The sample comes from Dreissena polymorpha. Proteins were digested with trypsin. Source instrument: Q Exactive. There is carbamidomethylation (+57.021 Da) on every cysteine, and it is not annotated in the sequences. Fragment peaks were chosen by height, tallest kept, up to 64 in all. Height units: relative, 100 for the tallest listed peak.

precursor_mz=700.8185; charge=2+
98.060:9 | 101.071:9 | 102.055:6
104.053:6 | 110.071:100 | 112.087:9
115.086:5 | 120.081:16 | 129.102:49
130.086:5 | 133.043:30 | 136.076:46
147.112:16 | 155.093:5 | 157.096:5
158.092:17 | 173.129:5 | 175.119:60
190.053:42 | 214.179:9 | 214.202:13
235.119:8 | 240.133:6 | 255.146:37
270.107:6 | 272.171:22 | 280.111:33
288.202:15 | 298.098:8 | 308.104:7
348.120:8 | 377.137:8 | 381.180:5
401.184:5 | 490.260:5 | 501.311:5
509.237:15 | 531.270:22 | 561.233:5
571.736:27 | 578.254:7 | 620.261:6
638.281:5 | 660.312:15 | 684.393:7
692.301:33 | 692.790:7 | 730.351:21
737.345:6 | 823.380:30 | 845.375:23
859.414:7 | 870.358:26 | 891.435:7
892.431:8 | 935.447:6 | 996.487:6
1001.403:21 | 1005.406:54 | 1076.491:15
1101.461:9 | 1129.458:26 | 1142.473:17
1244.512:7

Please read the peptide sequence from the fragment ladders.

The 2+ precursor ion, m/z 700.8185, has neutral mass 1399.622 Da.

y series from the C-terminal end, starting value H2O + H+ (19.018):
y1 175.119: +156.101 = R
y2 272.171: +97.052 = P
y4 531.270: +259.099 = possibly C(+57.02) + V, or M + Q
y5 660.312: +129.042 = E
y6 823.380: +163.068 = Y
Final y -> MH+: 577.25 = a gap, not read here

b series, reading in from the N-terminus, initial value a proton (1.007):
b2 308.104: +307.097 = possibly C(+57.02) + F
b4 578.254: +270.150 = possibly N + R
b6 870.358: +292.104 = possibly E + Y
b7 1001.403: +131.045 = M
b8 1129.458: +128.055 = Q
From the last b ion up to MH+ less water: 253.16 = possibly P + R

Combined: [307.097][270.150]YEMQPR. These steps give only the mass of each gap.

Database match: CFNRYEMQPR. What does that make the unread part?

307.097 Da is C(cam)F, whose residues add up to 307.099.
270.150 Da is NR, whose residues add up to 270.144.
The peptide's calculated mass is 1399.613 Da.

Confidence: 0.90
Peaks accounted for: y1 = 175.119; immonium Y = 136.076; y2-NH3 = 255.146; a2 = 280.111; prec-NH3²⁺ = 692.301; a1 = 133.043; y6 = 823.380; b8 = 1129.458; b6 = 870.358; y2 = 272.171; y4 = 531.270; b7 = 1001.403; y1-NH3 = 158.092; immonium F = 120.081; y8-NH3 = 1076.491; y5 = 660.312; immonium R-NH3 = 112.087; immonium Q = 101.071; a8 = 1101.461; b2 = 308.104; b4 = 578.254; immonium E = 102.055; immonium M = 104.053; b4-NH3 = 561.233